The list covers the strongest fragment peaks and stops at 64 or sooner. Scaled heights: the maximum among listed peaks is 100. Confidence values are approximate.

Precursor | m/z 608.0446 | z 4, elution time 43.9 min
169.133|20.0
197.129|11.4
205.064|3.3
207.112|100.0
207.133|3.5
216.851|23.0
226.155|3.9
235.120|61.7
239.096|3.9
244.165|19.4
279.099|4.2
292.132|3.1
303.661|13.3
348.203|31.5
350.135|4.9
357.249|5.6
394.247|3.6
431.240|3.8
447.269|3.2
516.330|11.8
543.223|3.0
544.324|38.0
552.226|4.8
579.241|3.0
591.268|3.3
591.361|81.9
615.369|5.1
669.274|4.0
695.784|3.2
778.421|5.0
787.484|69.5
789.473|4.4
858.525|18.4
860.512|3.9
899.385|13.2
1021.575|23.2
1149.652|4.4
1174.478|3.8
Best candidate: AYDGDKGPNTGGM[Oxidation]GAYAPVPHLPK, 90%
PTMs: oxidation on M13
Formula: C107H161N29O34S
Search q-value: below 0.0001
Source protein: Phosphoribosylamine--glycine ligase (purD, A0AAX1K244)
Location: 217-240
Protein's organism: Streptococcus mutans
Neutral mass: 2428.149 Da
Stretches of unproven order: A1-D3, G4-M13, P18-V19, P20-H21, P23-K24
Assigned peaks:
* 169.133 = internal-PV-CO
* 197.129 = internal-PV
* 205.064 = internal-GM[Oxidation]
* 207.112 = a2
* 226.155 = y2-H2O
* 235.120 = internal-PH
* 244.165 = y2
* 279.099 = internal-YD
* 348.203 = internal-PHL
* 350.135 = b3
* 357.249 = y3
* 394.247 = y7 2+
* 431.240 = internal-PVPH
* 447.269 = internal-VPHL
* 544.324 = internal-PVPHL
* 591.361 = y5
* 669.274 = b14 2+
* 695.784 = b15-H2O 2+
* 787.484 = y7
* 858.525 = y8
* 1021.575 = y9
* 1149.652 = y11

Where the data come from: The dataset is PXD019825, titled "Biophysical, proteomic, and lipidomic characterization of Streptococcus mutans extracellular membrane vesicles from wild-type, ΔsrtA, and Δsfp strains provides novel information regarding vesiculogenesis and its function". Sample organism: Streptococcus mutans serotype C. Conditions of this sample: material: cytoplasmic membrane; medium: Terleckyj defined medium; genotype: wild type. The sample was digested using trypsin. For these measurements the instrument was Q Exactive HF.